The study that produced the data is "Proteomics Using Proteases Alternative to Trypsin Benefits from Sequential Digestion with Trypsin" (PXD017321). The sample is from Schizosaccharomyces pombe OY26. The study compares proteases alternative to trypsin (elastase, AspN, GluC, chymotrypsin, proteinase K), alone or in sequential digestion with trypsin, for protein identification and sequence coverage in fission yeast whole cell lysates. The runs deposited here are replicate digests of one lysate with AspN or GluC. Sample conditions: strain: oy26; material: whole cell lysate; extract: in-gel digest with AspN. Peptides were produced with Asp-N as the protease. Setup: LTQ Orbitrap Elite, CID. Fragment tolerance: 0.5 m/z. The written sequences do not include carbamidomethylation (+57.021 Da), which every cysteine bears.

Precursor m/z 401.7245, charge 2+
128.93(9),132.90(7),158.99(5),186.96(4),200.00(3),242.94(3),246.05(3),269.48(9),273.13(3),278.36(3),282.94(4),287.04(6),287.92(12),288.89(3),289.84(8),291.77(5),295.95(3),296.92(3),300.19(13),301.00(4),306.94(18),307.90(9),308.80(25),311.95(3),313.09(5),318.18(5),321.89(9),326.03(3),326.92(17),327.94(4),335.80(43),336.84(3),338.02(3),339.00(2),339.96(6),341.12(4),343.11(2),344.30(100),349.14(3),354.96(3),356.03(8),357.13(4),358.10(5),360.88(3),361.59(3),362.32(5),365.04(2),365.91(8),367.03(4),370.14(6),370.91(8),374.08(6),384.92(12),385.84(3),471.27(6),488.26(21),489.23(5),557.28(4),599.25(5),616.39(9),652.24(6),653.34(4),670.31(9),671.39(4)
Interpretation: DAKNKLN [99%]
Precursor error: -0.0 ppm
Explained intensity: 49%
Bond coverage: 6 of 6
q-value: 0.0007
Source protein: Keratin, type II cytoskeletal 1 (KRT1, P04264)
Location: 439-445
Organism: Homo sapiens
Order not shown by the fragments: none
Fragment matches:
  132.90 y1+
  158.99 a2+
  186.96 b2+
  246.05 y2+
  287.04 a3+
  308.80 y5++
  335.80 b6++
  344.30 y6++
  374.08 y3+
  488.26 y4+
  489.23 y4+ iso1
  557.28 b5+
  616.39 y5+
  652.24 b6-H2O+
  670.31 b6+
  671.39 b6+ iso1